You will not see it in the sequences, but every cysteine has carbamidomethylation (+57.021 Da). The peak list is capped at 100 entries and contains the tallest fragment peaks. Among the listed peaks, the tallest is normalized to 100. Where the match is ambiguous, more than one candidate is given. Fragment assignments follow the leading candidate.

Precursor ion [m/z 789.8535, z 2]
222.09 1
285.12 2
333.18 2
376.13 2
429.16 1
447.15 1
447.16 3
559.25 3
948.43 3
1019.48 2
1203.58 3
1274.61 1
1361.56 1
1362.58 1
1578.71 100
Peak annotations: p 1578.71, b5 447.16, y11 1203.58, y8 948.43, b4 376.13, y9 1019.48, y3 333.18, b5-H2O 429.16, y12 1274.61, b13 1361.56
Suggested sequence: SGCAAIAYETVTDAK with a sodium ion in place of a proton (+21.982 Da) (unlocalised) (0.40)

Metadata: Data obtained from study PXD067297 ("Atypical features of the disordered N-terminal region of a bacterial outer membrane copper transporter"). The analysed material came from Caulobacter vibrioides NA1000. Recorded for this sample: strain: NA1000; medium: PYE. Proteins were subjected to digestion with trypsin. Instrument for these spectra: timsTOF Pro.